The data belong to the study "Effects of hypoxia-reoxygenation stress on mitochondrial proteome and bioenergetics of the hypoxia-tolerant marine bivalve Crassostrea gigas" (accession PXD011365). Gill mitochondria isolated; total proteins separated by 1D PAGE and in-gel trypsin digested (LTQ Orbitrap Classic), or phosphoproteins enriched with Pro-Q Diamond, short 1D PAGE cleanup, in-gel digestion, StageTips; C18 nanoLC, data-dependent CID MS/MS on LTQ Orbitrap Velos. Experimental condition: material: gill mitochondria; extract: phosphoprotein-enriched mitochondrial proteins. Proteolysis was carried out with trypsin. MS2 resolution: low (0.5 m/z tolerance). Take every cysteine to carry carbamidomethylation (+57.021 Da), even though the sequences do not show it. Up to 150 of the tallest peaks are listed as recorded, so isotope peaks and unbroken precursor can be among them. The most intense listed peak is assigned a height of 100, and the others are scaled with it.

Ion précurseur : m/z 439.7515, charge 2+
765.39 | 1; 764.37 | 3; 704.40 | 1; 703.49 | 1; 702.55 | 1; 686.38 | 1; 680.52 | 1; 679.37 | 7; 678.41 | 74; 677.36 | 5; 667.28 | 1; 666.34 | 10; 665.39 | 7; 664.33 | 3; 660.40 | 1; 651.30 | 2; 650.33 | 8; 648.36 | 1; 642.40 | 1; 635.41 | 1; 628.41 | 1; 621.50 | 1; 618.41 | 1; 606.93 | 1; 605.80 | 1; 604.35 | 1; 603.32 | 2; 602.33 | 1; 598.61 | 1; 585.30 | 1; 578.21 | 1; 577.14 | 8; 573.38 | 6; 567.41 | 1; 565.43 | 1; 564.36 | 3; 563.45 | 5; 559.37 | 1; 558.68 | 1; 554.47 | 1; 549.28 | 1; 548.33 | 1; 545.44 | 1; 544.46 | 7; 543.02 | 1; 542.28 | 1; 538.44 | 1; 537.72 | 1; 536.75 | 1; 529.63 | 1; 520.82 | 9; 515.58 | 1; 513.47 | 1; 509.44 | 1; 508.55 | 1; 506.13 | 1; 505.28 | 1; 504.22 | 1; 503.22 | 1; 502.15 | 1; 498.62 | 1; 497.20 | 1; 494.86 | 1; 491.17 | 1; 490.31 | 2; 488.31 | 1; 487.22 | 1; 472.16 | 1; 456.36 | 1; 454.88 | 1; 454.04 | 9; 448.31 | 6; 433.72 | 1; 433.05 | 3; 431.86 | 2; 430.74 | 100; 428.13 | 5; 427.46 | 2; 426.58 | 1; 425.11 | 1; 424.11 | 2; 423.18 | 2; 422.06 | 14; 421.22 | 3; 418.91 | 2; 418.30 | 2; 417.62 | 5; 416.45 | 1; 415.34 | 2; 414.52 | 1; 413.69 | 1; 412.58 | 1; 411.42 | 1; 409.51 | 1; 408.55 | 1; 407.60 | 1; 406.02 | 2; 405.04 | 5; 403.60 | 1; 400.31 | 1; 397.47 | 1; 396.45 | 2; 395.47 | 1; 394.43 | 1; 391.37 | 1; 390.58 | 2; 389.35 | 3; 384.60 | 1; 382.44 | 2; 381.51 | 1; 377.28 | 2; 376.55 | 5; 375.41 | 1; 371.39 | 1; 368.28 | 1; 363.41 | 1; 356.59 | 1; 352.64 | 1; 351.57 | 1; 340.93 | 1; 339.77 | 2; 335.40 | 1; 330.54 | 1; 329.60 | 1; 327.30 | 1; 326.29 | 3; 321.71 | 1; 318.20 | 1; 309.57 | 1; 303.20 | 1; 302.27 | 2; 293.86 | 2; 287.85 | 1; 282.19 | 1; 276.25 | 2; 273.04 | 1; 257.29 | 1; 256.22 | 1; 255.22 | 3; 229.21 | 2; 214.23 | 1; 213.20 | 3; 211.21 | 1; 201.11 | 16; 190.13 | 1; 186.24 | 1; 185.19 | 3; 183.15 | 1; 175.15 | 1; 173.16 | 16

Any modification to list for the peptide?
No modifications to list.

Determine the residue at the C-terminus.
R, that is, arginine.

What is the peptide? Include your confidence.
{"TVTSTLTR": "98%"}

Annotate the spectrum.
| m/z | ion |
|---|---|
| 577.14 | y5+ |
| 678.41 | y6+ |
| 201.11 | b2+ |
| 302.27 | b3+ |
| 173.16 | a2+ |
| 430.74 | precursor-H2O++ |
| 578.21 | y5+ isotope |
| 679.37 | y6+ isotope |

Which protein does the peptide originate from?
Docking protein 1 (CGI_10014378, K1Q7H3), residues 241 to 248 (other genes whose proteins hold it: 2).

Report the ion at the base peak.
For m/z 430.74, the assignment is precursor-H2O++: the whole peptide after loss of water.

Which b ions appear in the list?
b2 and b3.